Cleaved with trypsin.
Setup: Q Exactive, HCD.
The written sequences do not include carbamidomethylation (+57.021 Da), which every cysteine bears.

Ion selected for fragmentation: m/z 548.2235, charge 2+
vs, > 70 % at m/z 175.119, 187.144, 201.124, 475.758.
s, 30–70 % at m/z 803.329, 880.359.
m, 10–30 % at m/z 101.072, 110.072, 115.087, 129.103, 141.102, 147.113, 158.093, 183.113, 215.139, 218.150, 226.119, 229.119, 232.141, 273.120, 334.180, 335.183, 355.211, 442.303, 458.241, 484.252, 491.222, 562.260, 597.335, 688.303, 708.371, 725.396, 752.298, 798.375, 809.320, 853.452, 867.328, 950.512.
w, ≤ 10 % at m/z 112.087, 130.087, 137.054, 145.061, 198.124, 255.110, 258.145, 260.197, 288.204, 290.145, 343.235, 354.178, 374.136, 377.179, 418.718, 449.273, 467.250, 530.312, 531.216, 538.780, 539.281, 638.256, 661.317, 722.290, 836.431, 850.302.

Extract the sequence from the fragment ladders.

Precursor at m/z 548.2235 and 2+, hence neutral mass 1094.432 Da.

Start at 19.018 (water plus a proton) and follow the y series from the C-terminus:
y1 175.119: +156.101 = R
y2 290.145: +115.026 = D
y3 377.179: +87.034 = S
y4 491.222: +114.043 = N
y5 638.256: +147.034 = M(+15.99)
y6 752.298: +114.042 = N
y7 867.328: +115.030 = D
From the last y ion to the intact peptide (MH+): 228.11 = a gap that may be D + L/I, or E + V, or M + P (this step gives no order)

Combined: <gap 228.11>DNM[Oxidation]NSDR. These steps give only the mass of each gap.

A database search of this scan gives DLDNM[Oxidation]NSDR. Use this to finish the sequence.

- DL: calculated 228.111, observed 228.11
Peptide mass: 1094.430 Da (calculated).

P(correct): 0.99
Fragment ions:
y1	175.119
y2	290.145
y3	377.179
y4	491.222
y5	638.256
y6	752.298
y7	867.328
b2	229.119
y1-NH3	158.093
y2-NH3	273.120
y6-CH4SO	688.303
y7-CH4SO	803.329
y7-NH3	850.302
a2	201.124
imm R-NH3	112.087
Probably mixed in: GSPQQIEHAK/2 at m/z 547.78, with b2 145.061, y1 147.113, y2 218.150, y3 355.211, y4 484.252, y5 597.335, y6 725.396, y7 853.452, y8 950.512